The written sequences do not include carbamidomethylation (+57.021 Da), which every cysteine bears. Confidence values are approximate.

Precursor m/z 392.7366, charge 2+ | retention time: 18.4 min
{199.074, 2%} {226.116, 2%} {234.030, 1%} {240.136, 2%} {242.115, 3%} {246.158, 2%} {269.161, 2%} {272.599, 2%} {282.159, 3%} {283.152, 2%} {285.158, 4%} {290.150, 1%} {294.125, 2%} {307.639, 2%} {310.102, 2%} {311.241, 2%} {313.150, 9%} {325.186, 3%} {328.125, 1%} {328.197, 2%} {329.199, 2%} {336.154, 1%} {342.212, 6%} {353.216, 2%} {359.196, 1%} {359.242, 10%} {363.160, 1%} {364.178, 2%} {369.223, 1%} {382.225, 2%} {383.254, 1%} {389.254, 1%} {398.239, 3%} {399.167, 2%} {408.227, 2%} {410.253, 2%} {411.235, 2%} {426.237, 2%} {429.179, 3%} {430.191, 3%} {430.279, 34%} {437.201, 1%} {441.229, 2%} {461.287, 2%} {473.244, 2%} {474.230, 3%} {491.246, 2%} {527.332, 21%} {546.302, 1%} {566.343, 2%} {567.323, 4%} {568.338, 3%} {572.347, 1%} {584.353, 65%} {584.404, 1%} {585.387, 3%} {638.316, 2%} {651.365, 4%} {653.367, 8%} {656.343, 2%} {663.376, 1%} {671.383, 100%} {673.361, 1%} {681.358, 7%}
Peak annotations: y2 +AR at 246.158, y3 +L at 359.242, y4 +A at 430.279, y5 +P at 527.332, y6 +G at 584.353, y7 +S at 671.383, b5 at 426.237, y3-17 at 342.212, y6-17 at 567.323, b3-18 at 240.136, b5-18 at 408.227, a5 at 398.239, int SGP at 242.115, int SGPA at 313.150
Peptide: LSGPALAR - 99%
Precursor error: -2.1 ppm
Protein match: Biopolymer transport protein ExbB (exbB, Q57BL1)
Location: 161-168
Species: Brucella abortus
Stretches of unproven order: A7-R8

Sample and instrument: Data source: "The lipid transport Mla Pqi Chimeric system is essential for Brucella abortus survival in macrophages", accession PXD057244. The biological material was derived from Brucella abortus. Sample conditions: material: cell lysate; extract: Strep-tag affinity pull-down of MpcA (MagStrep XT beads). Proteolysis: trypsin. The instrument used was timsTOF Pro.